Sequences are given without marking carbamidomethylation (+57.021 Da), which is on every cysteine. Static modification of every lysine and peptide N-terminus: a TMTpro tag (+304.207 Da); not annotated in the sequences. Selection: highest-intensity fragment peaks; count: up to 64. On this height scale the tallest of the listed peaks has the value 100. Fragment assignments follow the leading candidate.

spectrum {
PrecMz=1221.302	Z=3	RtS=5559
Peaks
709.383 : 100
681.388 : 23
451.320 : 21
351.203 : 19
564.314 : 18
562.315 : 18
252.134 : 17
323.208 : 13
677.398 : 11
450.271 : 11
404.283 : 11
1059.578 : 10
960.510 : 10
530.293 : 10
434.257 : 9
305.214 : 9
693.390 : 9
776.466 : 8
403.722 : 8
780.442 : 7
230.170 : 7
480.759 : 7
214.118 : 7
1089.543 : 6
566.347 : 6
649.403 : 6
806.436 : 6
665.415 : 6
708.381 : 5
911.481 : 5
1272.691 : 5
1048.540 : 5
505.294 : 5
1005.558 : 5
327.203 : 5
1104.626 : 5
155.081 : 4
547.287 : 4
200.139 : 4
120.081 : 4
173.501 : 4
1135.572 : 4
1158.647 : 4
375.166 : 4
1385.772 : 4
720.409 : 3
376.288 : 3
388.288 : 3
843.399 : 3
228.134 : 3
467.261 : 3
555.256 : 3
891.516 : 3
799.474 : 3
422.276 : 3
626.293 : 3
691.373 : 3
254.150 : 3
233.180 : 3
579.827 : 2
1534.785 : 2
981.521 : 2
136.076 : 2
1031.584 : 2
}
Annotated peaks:
120.081 → imm. F
136.076 → imm. Y
155.081 → int(PG)
200.139 → int(NI-CO)
214.118 → int(VN)
228.134 → int(NI)
252.134 → int(PPG)
254.150 → int(PGV)
305.214 → intact tag
327.203 → int(VNI)
351.203 → int(PPGV)
375.166 → int(PGYG)
434.257 → b1
450.271 → int(PPGVV)
451.320 → y1
467.261 → int(PGVVN)
505.294 → b2
562.315 → b3
564.314 → int(PPGVVN)
566.347 → y2
665.415 → y3
681.388 → a4
691.373 → b4-H2O
709.383 → b4
780.442 → y4
806.436 → b5
911.481 → y5
960.510 → b7
1031.584 → a8
1048.540 → y6
1059.578 → b8
1089.543 → y19++
1135.572 → y7
1158.647 → b9
1272.691 → b10
1385.772 → b11
1534.785 → y12
Putative peptide: EAGFPPGVVNIVPGYGPTAGAAISSHMDVDK (probable)
Formula: C152[13C]14H259N37[15N]4O49S | Intensity explained: 72% | Taxon: Rattus norvegicus | Neutral mass: 3660.884 Da

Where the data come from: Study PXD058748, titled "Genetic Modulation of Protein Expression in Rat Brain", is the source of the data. This one is from Rattus norvegicus. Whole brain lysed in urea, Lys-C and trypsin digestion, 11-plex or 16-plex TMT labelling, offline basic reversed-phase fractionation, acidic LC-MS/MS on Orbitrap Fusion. The sample: material: whole brain. Proteins were subjected to digestion with trypsin. Run on Orbitrap Fusion, fragmented with HCD.